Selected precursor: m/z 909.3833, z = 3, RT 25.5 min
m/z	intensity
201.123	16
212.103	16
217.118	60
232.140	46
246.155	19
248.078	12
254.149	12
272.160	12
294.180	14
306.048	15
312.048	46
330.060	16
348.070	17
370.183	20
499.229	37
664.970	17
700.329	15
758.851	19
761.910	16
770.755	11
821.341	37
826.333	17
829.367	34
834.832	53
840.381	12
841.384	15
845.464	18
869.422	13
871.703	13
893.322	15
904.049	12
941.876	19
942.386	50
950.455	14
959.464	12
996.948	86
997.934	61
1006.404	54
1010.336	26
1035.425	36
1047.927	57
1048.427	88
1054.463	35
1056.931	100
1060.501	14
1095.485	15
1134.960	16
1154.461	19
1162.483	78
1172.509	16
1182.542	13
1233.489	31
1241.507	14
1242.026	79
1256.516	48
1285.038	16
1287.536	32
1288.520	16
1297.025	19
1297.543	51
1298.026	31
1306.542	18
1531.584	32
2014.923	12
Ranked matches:
  RGDLEEEIDDDEDHVDETPGGWTP - 90%
PTMs: none
Monoisotopic mass: 2725.1263 Da
Share of listed intensity explained: 41%
Backbone bonds with an ion: 11 of 23
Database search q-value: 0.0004
From protein: GTPase Obg/CgtA (cgtA, B8GYI7)
Protein's organism: Caulobacter vibrioides
Order not fixed by the main ion series: R1-E6, I8-D10, E12-D13, V15-D16, P19-G21, T23-P24
Ions assigned:
201.123	16	n/a
212.103	16	internal PGG
217.118	60	y2
232.140	46	n/a
246.155	19	n/a
248.078	12	n/a
254.149	12	n/a
272.160	12	n/a
294.180	14	n/a
306.048	15	n/a
312.048	46	n/a
330.060	16	n/a
348.070	17	n/a
370.183	20	n/a
499.229	37	y5-18
664.970	17	n/a
700.329	15	b6
758.851	19	n/a
761.910	16	n/a
770.755	11	n/a
821.341	37	n/a
826.333	17	b14-17^2
829.367	34	b7
834.832	53	b14^2
840.381	12	n/a
841.384	15	n/a
845.464	18	n/a
869.422	13	n/a
871.703	13	n/a
893.322	15	n/a
904.049	12	n/a
941.876	19	b16^2
942.386	50	n/a
950.455	14	n/a
959.464	12	n/a
996.948	86	n/a
997.934	61	n/a
1006.404	54	b17^2
1010.336	26	n/a
1035.425	36	n/a
1047.927	57	b18-18^2
1048.427	88	b18-17^2
1054.463	35	n/a
1056.931	100	b18^2
1060.501	14	n/a
1095.485	15	n/a
1134.960	16	n/a
1154.461	19	n/a
1162.483	78	b21^2
1172.509	16	b10
1182.542	13	n/a
1233.489	31	n/a
1241.507	14	n/a
1242.026	79	n/a
1256.516	48	n/a
1285.038	16	n/a
1287.536	32	b11
1288.520	16	n/a
1297.025	19	b23-18^2
1297.543	51	b23-17^2
1298.026	31	n/a
1306.542	18	n/a
1531.584	32	b13
2014.923	12	n/a

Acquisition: Origin (species): Caulobacter vibrioides NA1000. Sample details: strain: NA1000; material: cells; genotype: wild type; time: exponential phase; medium: PYE; extract: SCX fraction, IMAC phosphopeptide enrichment. Cleavage enzyme: trypsin. Instrument: Q Exactive (fragmentation by HCD).